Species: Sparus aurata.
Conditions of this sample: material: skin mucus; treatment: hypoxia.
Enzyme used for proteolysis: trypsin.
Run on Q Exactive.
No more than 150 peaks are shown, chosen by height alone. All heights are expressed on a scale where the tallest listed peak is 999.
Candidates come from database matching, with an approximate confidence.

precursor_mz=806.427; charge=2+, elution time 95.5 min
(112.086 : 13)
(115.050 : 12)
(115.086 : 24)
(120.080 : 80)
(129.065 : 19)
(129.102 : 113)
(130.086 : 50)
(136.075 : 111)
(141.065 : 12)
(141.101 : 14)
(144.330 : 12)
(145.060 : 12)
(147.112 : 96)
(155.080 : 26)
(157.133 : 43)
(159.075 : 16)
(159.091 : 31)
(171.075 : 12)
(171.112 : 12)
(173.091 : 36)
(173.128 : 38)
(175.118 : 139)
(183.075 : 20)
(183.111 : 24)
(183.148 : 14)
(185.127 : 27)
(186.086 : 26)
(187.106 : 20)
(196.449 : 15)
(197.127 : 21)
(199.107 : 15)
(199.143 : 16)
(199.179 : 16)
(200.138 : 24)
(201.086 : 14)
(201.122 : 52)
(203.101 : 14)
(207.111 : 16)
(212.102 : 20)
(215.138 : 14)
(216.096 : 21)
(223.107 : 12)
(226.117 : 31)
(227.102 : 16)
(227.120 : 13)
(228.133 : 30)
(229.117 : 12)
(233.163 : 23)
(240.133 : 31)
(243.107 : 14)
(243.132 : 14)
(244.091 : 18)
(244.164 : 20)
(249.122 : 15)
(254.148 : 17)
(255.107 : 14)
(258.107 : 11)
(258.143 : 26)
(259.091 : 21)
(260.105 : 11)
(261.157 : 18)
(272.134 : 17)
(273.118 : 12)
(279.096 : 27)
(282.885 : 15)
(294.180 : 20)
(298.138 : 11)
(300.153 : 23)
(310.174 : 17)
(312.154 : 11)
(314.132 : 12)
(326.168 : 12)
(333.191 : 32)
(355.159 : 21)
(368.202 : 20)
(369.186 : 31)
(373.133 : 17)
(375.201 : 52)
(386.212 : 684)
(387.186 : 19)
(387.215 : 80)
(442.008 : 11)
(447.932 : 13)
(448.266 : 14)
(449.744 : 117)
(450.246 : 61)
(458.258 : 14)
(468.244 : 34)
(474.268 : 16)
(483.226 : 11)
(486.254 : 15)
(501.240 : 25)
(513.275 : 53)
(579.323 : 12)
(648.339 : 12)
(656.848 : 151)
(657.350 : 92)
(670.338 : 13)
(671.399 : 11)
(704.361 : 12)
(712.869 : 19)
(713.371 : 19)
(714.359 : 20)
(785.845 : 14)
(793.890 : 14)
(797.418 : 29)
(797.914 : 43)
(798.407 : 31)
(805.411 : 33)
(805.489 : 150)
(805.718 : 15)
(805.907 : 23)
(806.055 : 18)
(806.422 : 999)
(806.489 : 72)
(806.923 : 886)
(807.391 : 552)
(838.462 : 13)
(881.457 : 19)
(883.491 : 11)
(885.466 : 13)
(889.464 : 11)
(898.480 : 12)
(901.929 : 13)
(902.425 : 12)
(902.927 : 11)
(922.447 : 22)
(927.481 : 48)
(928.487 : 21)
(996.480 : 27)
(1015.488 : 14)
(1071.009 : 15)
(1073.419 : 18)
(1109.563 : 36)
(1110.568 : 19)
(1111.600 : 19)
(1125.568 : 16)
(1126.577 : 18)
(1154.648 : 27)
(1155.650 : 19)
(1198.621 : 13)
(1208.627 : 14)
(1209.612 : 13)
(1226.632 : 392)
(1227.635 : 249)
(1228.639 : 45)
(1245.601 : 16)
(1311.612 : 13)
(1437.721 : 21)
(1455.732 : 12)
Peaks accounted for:
175.118,y1
386.212,y3
501.240,y4
898.480,y7
449.744,y7 2+
656.848,y11 2+
185.127,b2
300.153,b3
387.186,b4
486.254,b5
714.359,b7
1111.600,b10
1226.632,b11
1437.721,b13
272.134,y2-NH3
368.202,y3-H2O
369.186,y3-NH3
483.226,y4-H2O
881.457,y7-NH3
996.480,y8-NH3
1109.563,y9-NH3
648.339,y11-NH3 2+
468.244,b5-H2O
1208.627,b11-H2O
1209.612,b11-NH3
157.133,a2
458.258,a5
797.418,prec-H2O 2+
797.914,prec-NH3 2+
806.422,prec 2+
187.106,int SV
201.122,int LD-CO
212.102,int PN
229.117,int LD
513.275,int DQLR
112.086,imm. R-NH3
387.215,y3 iso1
450.246,y7 2+ iso1
657.350,y11 2+ iso1
806.923,prec 2+ iso1
1110.568,y9-NH3 iso1
1227.635,b11 iso1
1228.639,b11 iso2
Rank 1: ALDSVLDQLRDPNR - secure
Mods: none; Formula: C67H114N22O24; Explained intensity: 60%; Cleavages seen: 8 of 13; From protein: Selenoprotein J (selenoj, A0A671Y2R8); Protein positions: 212-225; Organism: Sparus aurata; Precursor neutral mass: 1610.839 Da
Probably mixed in: GGEELGTELSNTLYK [z=2] - b2 115.050, y1 147.112, b3 244.091, y2 310.174, b4 373.133, y7 838.462, y10 1125.568